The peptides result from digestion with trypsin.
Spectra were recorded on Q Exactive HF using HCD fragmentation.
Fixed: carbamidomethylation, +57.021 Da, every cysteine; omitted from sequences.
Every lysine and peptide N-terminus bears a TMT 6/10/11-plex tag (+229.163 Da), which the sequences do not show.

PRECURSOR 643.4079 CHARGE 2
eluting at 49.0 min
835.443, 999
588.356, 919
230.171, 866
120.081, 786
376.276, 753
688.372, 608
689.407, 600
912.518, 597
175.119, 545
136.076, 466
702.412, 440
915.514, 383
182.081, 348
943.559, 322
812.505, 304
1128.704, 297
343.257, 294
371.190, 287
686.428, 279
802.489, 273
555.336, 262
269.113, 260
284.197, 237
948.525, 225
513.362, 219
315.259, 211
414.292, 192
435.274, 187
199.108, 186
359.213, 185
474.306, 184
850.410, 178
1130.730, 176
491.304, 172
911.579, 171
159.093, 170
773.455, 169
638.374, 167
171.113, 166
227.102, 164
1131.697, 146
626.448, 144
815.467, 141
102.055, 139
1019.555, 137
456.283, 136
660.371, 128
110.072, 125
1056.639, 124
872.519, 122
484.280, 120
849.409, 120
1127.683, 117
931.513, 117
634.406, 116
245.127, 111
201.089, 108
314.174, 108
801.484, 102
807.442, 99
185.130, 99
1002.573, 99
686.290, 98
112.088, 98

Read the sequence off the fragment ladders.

For the precursor at m/z 643.4079 in charge state 2+, the neutral mass is 1284.801 Da.

Series: y; read from: C-terminus; start: water plus a proton (19.018):
y1 175.119: +156.101 = R
y ion 474.306: +299.187 = a gap, left open
y ion 660.371: +186.065 = possibly W, or A + D, or E + G (order not shown)
y ion 773.455: +113.084 = L/I
y ion 872.519: +99.064 = V
y ion 943.559: +71.040 = A
Whole peptide (MH+) minus the last y ion: 342.25 = L/I with the terminal +229.16

For the b series, read from the N-terminus and start from a proton (1.007):
b1 343.257: +342.250 = L/I with the terminal +229.16
b2 414.292: +71.035 = A
b3 513.362: +99.070 = V
b4 626.448: +113.086 = L/I
b6 812.505: +186.057 = possibly A + D, or E + G (order not shown)
b7 911.579: +99.074 = V
From: last b ion; to: whole peptide (MH+ - H2O); difference: 356.22 = a gap, left open

From b 911.579, y 175.119 and the neutral mass: 200.12 = possibly L/I + S, or T + V (order not shown)

Reading, N- to C-terminus: LAVL{186.057}V{200.12}R (unresolved stretches are given as masses). L = Leu or Ile.

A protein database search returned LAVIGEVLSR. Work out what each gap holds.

186.057 = GE (calculated 186.064)
200.12 = LS (calculated 200.116)
Peptide mass: 1284.797 Da (calculated).

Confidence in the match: firm
Matched peaks: 175.119 y1, 474.306 y4, 660.371 y6, 773.455 y7, 872.519 y8, 943.559 y9, 343.257 b1, 414.292 b2, 513.362 b3, 626.448 b4, 812.505 b6, 911.579 b7, 245.127 y2-NH3, 315.259 a1, 634.406 prec-H2O 2+, 102.055 Imm-E, 112.088 Imm-R-NH3, 230.171 tag ion